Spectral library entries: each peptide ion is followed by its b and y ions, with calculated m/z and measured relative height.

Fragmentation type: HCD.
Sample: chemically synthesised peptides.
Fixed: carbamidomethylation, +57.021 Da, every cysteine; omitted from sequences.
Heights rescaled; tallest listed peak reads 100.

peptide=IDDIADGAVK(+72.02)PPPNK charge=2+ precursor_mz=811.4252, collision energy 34
1) 147.113; 3 = y1
2) 229.118; 11 = b2
3) 261.156; 2 = y2
4) 344.145; 52 = b3
5) 358.208; 13 = y3
6) 455.261; 30 = y4
7) 457.229; 1 = b4
8) 528.266; 1 = b5
9) 552.314; 100 = y5
10) 752.430; 14 = y6
11) 771.352; 3 = b8
12) 851.499; 2 = y7
13) 870.420; 1 = b9
14) 922.536; 2 = y8
15) 979.557; 9 = y9
16) 1094.584; 10 = y10
17) 1165.621; 14 = y11
18) 1278.705; 1 = y12
19) 1508.759; 1 = y14

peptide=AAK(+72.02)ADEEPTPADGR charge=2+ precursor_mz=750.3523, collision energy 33
1) 143.081; 4 = b2
2) 175.119; 18 = y1
3) 232.140; 42 = y2
4) 343.198; 77 = b3
5) 347.167; 5 = y3
6) 414.235; 8 = b4
7) 418.204; 2 = y4
8) 515.257; 45 = y5
9) 529.262; 4 = b5
10) 616.305; 5 = y6
11) 713.358; 100 = y7
12) 842.400; 22 = y8
13) 971.443; 34 = y9
14) 1086.470; 54 = y10
15) 1157.507; 71 = y11
16) 1357.623; 4 = y12

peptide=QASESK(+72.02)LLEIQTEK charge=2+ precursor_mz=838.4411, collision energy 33
1) 147.113; 27 = y1
2) 200.103; 37 = b2
3) 276.155; 17 = y2
4) 287.135; 13 = b3
5) 377.203; 51 = y3
6) 505.262; 43 = y4
7) 618.346; 53 = y5
8) 747.388; 63 = y6
9) 816.410; 7 = b7
10) 860.472; 100 = y7
11) 973.556; 80 = y8
12) 1173.672; 26 = y9
13) 1260.705; 46 = y10
14) 1389.747; 14 = y11
15) 1476.779; 40 = y12